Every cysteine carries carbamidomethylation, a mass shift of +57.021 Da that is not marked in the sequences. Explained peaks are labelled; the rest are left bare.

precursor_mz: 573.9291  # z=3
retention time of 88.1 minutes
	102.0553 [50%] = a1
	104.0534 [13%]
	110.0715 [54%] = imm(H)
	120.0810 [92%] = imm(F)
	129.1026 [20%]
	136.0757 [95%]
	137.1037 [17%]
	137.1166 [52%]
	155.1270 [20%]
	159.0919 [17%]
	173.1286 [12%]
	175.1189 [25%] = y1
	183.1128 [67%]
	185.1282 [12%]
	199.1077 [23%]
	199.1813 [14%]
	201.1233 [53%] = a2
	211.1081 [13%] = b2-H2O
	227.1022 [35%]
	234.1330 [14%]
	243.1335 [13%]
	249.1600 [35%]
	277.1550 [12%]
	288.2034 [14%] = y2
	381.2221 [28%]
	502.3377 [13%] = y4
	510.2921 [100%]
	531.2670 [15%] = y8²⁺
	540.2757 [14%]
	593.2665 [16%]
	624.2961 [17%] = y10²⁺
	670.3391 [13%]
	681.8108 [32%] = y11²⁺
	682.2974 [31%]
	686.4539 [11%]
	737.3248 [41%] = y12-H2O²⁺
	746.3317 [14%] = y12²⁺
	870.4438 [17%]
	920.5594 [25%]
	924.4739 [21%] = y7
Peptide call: EVEN(deam)GEHCDFTILR 0.99
Elemental formula: C72H110N20O27S
Monoisotopic mass: 1718.7570 Da
Matched intensity: 38%
Cleavages seen: 8 of 13
From protein: Septin-7 (SEPTIN7, Q16181)
Species: Homo sapiens
Order taken from the database: E1-V2, G5-E6, C8-F10, T11-I12

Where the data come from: organism=Homo sapiens. The technique used to fragment the peptides was HCD.